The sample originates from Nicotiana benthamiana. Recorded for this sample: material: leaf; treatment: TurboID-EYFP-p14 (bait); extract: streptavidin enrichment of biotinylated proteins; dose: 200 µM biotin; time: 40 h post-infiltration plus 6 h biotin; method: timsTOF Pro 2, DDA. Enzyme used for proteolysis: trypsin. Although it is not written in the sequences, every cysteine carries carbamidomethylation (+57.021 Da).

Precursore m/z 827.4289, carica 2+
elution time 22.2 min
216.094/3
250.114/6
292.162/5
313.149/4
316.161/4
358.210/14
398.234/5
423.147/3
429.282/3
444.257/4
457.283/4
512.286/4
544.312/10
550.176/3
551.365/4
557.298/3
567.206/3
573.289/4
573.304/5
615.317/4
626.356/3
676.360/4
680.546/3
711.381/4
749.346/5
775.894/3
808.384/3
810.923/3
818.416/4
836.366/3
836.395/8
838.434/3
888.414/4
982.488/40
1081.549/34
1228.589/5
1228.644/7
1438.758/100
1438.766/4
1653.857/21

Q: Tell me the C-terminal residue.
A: K, that is, lysine.

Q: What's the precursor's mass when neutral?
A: 1652.843 Da, i.e. (m/z − 1.00728) × 2.

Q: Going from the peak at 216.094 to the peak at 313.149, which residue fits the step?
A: The gap equals 97.055 and corresponds to proline (P), which has a residue mass of 97.053.

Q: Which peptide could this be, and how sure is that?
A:
1. SQPLFVSGGDDYKIK, 99%

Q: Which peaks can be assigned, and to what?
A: 216.09 is b2; 313.15 is b3; 358.21 is internal PLF; 457.28 is internal PLFV; 544.31 is internal PLFVS; 551.37 is y4; 573.30 is b5; 711.38 is y13-NH3++; 818.42 is parent-H2O++; 838.43 is y7; 982.49 is y9; 1081.55 is y10; 1228.64 is y11; 1438.76 is y13; 1653.86 is parent

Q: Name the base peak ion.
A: The peak at m/z 1438.758 is y13: the last 13 residues (PLFVSGGDDYKIK), charge 1+.

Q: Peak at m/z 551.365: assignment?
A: At m/z 551.365: y4, corresponding to the last 4 residues (YKIK), charge 1+.